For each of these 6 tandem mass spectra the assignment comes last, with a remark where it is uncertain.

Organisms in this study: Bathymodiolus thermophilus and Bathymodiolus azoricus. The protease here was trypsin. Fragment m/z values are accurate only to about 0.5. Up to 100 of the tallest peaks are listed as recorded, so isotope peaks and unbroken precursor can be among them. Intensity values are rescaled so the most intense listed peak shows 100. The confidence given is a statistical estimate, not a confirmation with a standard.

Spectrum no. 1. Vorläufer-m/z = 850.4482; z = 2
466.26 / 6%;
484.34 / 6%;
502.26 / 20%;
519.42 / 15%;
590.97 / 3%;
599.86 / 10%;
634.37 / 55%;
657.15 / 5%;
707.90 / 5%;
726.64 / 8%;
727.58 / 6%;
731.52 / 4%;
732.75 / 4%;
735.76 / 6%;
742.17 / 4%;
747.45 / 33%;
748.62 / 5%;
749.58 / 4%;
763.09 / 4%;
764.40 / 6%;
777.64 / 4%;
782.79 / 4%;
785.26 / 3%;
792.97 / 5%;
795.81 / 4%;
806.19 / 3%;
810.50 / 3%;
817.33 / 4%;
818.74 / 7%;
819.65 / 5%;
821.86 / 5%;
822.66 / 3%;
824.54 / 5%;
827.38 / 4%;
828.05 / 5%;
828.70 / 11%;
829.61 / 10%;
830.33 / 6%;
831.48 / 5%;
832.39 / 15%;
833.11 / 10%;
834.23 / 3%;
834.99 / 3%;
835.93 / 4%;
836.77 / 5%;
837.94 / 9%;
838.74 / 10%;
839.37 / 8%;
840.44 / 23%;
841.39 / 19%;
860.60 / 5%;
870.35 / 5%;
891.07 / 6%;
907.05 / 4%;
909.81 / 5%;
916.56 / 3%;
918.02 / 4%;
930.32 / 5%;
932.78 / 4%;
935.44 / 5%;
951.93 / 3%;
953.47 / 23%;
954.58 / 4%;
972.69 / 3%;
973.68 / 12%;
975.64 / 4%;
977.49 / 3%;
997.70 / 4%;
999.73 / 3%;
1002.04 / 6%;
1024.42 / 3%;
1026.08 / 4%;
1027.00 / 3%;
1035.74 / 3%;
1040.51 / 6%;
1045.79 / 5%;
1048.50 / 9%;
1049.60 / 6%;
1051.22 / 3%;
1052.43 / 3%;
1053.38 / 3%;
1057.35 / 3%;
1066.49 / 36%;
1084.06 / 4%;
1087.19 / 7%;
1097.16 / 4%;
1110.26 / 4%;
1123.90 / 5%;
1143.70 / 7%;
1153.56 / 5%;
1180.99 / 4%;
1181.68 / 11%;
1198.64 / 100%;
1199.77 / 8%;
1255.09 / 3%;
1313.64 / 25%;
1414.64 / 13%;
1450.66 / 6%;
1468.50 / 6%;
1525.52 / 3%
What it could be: {"N(deam)GITDPQLLIDSTVGR": "99%"}
Modifications: deamidation on N1
Precursor neutral mass: 1698.882 Da
What each peak is:
mz,ion
1198.64,y11
634.37,y6
1066.49,b10
747.45,y7
1313.64,y12
840.44,b8
953.47,b9
502.26,b5
519.42,y5
1414.64,y13
973.68,y9
1181.68,b11
599.86,y11 2+
1048.50,b10-H2O
1199.77,y11 iso1
484.34,b5-H2O
935.44,b9-H2O
860.60,y8
748.62,y7 iso1
954.58,b9 iso1

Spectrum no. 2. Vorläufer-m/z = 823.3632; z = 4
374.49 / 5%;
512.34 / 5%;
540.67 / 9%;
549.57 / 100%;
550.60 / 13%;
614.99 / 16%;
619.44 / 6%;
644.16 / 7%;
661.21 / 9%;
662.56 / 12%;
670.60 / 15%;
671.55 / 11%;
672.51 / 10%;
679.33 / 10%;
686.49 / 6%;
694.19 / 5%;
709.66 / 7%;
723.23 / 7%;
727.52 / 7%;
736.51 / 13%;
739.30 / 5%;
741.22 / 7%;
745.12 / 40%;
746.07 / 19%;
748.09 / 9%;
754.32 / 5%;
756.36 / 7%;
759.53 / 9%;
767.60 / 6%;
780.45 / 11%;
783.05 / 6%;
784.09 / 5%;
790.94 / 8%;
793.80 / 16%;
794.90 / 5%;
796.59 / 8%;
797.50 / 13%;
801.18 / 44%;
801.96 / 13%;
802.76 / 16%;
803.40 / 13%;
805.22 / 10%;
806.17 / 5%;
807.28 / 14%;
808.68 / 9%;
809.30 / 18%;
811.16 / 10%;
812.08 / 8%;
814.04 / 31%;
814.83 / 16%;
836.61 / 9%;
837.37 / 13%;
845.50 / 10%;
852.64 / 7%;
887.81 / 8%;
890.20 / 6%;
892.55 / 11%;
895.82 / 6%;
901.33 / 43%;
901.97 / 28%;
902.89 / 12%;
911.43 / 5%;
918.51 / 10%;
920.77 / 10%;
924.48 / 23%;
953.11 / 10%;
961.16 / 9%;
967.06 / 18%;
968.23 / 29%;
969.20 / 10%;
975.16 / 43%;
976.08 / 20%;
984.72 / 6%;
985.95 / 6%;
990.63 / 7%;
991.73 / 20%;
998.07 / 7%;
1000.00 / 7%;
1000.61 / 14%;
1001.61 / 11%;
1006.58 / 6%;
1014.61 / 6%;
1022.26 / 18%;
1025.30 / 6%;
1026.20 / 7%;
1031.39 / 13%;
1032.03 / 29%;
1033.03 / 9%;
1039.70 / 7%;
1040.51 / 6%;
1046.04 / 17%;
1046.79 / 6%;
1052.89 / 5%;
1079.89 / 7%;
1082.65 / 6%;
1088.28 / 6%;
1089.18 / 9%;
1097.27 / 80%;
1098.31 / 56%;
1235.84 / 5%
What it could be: {"GPYAMSEDKM(ox)SQFEALMEMPPFEDHVEK with an M+1 precursor": "70%", "GPYAM(ox)SEDKMSQFEALMEMPPFEDHVEK with an M+1 precursor": "25%"}
Precursor neutral mass: 3289.424 Da (M+1 peak)
What each peak is (best match):
mz,ion
549.57,y9 2+
1097.27,b19 2+ or y9
975.16,y16 2+
901.33,y15 2+ or b16 2+
745.12,b13 2+ or y12 2+
814.04,y20 3+
967.06,b17 2+
809.30,b14 2+
1046.04,y26 3+
614.99,y10 2+
1000.61,y8
1031.39,b18 2+
837.37,y14 2+
892.55,b16-H2O 2+ or y15-H2O 2+
679.33,y11 2+
756.36,y6
1082.65,y18 2+
739.30,y6-NH3
512.34,y4

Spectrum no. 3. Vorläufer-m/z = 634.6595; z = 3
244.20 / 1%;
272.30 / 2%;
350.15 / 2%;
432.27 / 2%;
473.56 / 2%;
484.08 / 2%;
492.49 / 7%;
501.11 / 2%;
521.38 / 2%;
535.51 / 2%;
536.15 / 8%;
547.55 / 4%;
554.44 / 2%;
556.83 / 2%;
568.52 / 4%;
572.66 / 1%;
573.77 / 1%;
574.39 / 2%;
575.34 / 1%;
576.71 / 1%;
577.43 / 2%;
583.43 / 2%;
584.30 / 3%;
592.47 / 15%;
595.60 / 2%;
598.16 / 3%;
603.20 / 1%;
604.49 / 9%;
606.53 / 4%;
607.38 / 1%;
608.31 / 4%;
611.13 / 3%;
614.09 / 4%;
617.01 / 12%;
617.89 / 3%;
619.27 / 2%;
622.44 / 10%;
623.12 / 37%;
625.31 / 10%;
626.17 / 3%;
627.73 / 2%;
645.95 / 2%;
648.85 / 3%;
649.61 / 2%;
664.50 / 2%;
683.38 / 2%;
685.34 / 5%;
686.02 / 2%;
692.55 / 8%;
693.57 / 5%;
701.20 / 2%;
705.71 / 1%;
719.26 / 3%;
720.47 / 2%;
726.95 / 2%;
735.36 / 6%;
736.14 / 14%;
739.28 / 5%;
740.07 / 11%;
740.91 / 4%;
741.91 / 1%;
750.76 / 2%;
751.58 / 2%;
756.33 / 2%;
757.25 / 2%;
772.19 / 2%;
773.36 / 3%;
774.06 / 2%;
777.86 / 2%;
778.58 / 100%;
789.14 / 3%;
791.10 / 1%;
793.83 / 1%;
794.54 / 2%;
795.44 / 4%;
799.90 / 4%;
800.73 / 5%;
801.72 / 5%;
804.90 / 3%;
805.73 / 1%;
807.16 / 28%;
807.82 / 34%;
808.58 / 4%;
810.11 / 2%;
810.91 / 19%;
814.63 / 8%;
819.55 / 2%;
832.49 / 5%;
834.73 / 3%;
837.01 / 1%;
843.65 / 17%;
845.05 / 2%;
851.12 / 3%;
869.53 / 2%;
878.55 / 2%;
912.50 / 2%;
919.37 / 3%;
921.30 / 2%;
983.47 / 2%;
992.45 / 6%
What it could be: {"N(deam)TSQSSIISPSLHFGTPK": "75%", "NTSQ(deam)SSIISPSLHFGTPK": "20%"}
Precursor neutral mass: 1900.957 Da
What each peak is (best match):
mz,ion
843.65,y16 2+
592.47,y11 2+
736.14,y14 2+
692.55,y13 2+
832.49,b8
919.37,b9
719.26,b7
983.47,y9
432.27,b4

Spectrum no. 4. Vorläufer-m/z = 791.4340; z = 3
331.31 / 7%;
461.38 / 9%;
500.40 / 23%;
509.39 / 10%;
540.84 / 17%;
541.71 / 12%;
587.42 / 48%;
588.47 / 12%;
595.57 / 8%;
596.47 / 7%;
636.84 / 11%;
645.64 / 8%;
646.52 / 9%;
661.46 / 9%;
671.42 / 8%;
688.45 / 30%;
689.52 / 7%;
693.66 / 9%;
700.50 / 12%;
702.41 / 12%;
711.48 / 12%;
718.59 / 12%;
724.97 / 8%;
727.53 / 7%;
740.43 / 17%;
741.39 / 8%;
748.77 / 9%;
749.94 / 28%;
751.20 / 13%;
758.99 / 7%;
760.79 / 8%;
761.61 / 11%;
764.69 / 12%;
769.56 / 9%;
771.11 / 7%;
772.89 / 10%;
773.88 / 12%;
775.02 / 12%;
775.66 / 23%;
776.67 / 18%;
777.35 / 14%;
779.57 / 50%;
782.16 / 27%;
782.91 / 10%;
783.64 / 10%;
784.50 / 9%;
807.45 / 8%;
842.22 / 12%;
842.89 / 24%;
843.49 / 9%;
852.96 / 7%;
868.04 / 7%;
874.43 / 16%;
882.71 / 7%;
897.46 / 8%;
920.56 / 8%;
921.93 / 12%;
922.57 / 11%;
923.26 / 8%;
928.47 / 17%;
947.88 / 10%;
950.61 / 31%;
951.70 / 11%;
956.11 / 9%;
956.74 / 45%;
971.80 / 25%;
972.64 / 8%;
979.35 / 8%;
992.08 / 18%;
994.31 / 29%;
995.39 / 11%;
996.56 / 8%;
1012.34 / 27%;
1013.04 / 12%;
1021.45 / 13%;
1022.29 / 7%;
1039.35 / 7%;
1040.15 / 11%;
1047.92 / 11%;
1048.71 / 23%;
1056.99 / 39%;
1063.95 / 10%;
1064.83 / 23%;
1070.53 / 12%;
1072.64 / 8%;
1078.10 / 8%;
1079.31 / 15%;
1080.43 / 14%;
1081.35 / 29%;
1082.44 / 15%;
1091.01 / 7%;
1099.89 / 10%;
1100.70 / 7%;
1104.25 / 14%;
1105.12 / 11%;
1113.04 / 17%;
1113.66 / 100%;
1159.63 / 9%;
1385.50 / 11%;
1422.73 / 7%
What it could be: {"YIIAPN(deam)GLQVGEEIVSGNSVAIK": "90%", "YIIAPNGLQ(deam)VGEEIVSGNSVAIK": "5%"}
Modifications: deamidation on N6
Precursor neutral mass: 2371.280 Da
What each peak is (best match):
mz,ion
1113.66,b22 2+
956.74,y19 2+
1056.99,b21 2+
688.45,y7
749.94,b14 2+
500.40,y5-NH3
775.66,y8
992.08,y20 2+
874.43,y9
1070.53,b10
693.66,b13 2+
461.38,b4
843.49,b8
689.52,y7 iso1
331.31,y3

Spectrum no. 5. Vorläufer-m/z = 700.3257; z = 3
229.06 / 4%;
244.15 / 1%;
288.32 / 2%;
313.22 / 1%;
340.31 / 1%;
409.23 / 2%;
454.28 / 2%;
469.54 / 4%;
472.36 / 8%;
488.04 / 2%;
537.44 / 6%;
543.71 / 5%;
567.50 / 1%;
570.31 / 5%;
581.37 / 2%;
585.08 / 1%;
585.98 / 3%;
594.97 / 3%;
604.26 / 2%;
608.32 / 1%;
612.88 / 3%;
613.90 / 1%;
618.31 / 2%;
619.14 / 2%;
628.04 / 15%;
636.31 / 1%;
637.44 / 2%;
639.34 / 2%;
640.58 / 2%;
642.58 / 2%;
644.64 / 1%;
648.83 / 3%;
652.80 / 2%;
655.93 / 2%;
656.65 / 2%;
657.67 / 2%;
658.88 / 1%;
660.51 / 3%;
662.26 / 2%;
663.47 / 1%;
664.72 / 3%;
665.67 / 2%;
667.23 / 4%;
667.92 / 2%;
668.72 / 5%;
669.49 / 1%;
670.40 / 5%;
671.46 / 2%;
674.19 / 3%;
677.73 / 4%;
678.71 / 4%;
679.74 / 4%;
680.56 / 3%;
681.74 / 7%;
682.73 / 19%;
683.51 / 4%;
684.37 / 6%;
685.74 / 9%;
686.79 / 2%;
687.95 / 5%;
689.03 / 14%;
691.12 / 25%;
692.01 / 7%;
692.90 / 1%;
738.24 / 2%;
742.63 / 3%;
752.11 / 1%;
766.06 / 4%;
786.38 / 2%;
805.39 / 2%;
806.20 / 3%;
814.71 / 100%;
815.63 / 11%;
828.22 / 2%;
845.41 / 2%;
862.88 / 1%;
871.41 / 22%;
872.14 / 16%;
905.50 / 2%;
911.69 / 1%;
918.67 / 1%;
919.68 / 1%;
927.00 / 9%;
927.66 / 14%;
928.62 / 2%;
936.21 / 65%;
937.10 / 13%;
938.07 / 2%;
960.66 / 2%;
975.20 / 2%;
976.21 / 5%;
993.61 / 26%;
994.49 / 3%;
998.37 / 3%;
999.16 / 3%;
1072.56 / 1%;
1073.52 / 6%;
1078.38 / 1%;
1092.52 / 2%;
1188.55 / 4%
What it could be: {"LDENPYIDSN(deam)GDVNKNYK": "55%", "LDENPYIDSNGDVN(deam)KNYK": "15%", "LDENPYIDSNGDVNKN(deam)YK": "15%"}
Precursor neutral mass: 2097.955 Da
What each peak is (best match):
mz,ion
814.71,y14 2+
936.21,y16 2+
993.61,y17 2+
871.41,y15 2+
628.04,y11 2+
927.00,y16-H2O 2+
472.36,b4
684.37,y12 2+
570.31,y10 2+
229.06,b2
845.41,b7

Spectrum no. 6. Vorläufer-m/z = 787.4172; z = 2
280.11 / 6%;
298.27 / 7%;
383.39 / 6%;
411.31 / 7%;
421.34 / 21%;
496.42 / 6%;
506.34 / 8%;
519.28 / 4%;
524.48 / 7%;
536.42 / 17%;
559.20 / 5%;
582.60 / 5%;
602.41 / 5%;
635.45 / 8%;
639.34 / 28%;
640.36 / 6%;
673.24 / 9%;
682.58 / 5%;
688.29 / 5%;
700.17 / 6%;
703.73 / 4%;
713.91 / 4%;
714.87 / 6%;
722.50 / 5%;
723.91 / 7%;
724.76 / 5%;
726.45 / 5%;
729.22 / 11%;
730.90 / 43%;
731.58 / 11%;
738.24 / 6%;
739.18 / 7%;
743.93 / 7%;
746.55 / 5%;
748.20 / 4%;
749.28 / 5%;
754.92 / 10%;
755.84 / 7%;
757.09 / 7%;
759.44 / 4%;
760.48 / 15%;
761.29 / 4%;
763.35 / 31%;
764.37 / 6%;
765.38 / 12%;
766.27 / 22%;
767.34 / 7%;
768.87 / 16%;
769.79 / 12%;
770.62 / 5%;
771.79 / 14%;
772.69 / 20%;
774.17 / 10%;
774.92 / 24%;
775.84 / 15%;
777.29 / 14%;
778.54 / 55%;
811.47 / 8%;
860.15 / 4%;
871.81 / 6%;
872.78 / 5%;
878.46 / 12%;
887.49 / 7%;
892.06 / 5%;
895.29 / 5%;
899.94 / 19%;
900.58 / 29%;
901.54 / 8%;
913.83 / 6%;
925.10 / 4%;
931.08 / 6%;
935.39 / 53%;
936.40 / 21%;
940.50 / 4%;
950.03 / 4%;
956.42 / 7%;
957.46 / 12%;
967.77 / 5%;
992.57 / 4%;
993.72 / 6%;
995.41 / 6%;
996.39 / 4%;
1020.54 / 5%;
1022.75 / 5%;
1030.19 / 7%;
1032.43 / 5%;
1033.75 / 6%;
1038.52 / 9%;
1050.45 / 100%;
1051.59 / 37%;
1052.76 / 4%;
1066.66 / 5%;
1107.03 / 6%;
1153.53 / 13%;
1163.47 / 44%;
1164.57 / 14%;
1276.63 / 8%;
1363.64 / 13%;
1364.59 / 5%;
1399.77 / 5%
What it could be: {"LPSLLN(deam)GDQVDFVR": "99%"}
Modifications: deamidation on N6
Precursor neutral mass: 1572.820 Da
What each peak is:
mz,ion
1050.45,y9
778.54,prec-H2O 2+
935.39,y8
1163.47,y10
730.90,y13 2+
1051.59,y9 iso1
763.35,y6
639.34,b6
936.40,y8 iso1
421.34,y3
536.42,y4
1164.57,y10 iso1
1153.53,b11
1363.64,y12
878.46,y7
1038.52,b10
811.47,b8
635.45,y5
506.34,b5-H2O
1276.63,y11
298.27,b3
411.31,b4
640.36,b6 iso1
764.37,y6 iso1
280.11,b3-H2O
1364.59,y12 iso1
1020.54,b10-H2O
1032.43,y9-H2O
1399.77,b13
519.28,y4-NH3